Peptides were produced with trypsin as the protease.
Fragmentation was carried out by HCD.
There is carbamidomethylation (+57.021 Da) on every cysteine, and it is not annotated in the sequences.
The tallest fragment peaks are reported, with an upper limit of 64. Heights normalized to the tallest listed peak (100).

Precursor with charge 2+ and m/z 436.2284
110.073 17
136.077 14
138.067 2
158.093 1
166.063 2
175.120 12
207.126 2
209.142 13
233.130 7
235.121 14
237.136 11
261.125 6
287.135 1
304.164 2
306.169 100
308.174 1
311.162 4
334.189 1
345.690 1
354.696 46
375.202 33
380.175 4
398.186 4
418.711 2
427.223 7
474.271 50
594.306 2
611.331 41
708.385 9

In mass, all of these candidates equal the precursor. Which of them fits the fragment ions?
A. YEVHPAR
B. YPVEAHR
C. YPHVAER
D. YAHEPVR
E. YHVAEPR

Option C. The number of matched b and y ions is 3 for A, 6 for B, 10 for C, 3 for D and 3 for E.

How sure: near certain
Assignments:
y_5^2 306.169
y_4 474.271
y_6^2 354.696
y_5 611.331
y_3 375.202
imm(H) 110.073
imm(Y) 136.077
int PH 235.121
int HV-28 209.142
y_1 175.120
int HV 237.136
y_6 708.385
a_2 233.130
prec-18^2 427.223
b_2 261.125
b_3-18 380.175
b_3 398.186
y_2 304.164
y_5-17 594.306
int PH-28 207.126
y_1-17 158.093
int HVA 308.174
int PHV 334.189
y_6-18^2 345.690
y_2-17 287.135